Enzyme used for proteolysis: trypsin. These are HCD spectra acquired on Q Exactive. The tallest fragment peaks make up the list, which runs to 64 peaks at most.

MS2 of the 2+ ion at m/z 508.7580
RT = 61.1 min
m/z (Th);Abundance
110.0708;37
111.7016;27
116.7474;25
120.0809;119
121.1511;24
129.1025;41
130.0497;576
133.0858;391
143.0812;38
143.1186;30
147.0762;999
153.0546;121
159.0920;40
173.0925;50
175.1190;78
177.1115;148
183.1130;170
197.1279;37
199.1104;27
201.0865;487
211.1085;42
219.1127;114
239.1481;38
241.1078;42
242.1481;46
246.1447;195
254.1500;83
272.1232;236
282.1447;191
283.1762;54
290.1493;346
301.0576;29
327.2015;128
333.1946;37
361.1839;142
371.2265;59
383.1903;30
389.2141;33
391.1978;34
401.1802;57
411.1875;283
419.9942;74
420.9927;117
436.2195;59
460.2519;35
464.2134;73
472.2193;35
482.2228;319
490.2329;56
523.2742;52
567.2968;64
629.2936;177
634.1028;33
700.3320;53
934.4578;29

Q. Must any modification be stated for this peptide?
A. Yes. On the peptide: cyclisation to pyroglutamate on the N-terminus.

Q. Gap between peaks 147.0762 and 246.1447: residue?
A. The spacing of 99.0685 matches valine (V), whose residue mass is 99.0684.

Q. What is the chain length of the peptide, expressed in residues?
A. 10 residues in total.

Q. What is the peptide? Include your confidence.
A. [Gln->pyro-Glu]-QVAEAFAAVQ
Certainty: 99%

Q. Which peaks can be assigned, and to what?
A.
y1 +Q 147.08
y2 +V 246.14
b2 +[Gln->pyro-Glu]-QV 211.11
b3 +A 282.14
b4 +E 411.19
b5 +A 482.22
b6 +F 629.29
b7 +A 700.33
y1-NH3 130.05
b5-H2O 464.21
a2 183.11
a3 254.15
a4 383.19
int. AA 143.08
int. AE-CO 173.09
int. AE 201.09
int. AF 219.11
int. AAV 242.15
int. AEA 272.12
int. AFA 290.15
int. AFAA 361.18
immonium F 120.08

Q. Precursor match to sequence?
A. The computed m/z is 508.7560; the error is therefore +3.9 ppm.

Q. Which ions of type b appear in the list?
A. b2, b3, b4, b5, b6 and b7.

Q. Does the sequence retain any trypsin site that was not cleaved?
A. None.

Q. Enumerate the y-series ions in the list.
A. y1 and y2.